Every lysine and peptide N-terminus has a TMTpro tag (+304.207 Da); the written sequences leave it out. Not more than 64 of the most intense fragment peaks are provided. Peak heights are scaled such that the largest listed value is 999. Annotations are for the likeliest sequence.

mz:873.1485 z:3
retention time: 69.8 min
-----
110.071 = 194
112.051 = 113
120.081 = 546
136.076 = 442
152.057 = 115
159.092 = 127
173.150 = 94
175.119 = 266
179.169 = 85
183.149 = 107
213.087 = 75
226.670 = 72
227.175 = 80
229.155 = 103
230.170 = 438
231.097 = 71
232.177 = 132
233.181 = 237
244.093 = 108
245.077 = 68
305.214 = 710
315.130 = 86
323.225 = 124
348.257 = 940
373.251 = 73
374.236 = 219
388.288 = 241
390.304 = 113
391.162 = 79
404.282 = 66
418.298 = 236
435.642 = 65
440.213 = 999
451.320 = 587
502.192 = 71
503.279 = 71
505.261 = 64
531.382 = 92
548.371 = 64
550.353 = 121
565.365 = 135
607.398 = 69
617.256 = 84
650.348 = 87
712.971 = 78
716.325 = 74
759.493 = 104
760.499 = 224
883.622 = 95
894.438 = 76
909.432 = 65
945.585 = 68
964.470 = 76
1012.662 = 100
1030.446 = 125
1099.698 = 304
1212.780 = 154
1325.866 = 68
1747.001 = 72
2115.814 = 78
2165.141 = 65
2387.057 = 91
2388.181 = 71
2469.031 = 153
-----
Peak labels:
451.320  y1
883.622  y2
1012.662  y3
1099.698  y4
550.353  y4²⁺
1212.780  y5
1325.866  y6
712.971  y7²⁺
440.213  b1
716.325  b3
1030.446  b6
315.130  internal QDA
391.162  internal FQD
120.081  F immonium
136.076  Y immonium
305.214  tag ion
Sequence: C[+31.9898]EFQDAYVLLSEKK
ID confidence: fairly confident, 90%
Could also be: none close
Modified residues: dioxidation on C1
Formula: C99[13C]21H192N20[15N]6O35S
Theoretical neutral mass: 2616.4291 Da
Matched intensity: 41%
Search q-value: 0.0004
Source protein: 60 kDa heat shock protein, mitochondrial (HSPD1, P10809)
Location: 237-250
Residues whose order the peaks leave open: E2-F3, Q4-A6

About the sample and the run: Taxon: Homo sapiens. The sample: strain: LNCaP; material: nuclear lysate. The protease here was trypsin. Run on Orbitrap Exploris 480, fragmented with HCD.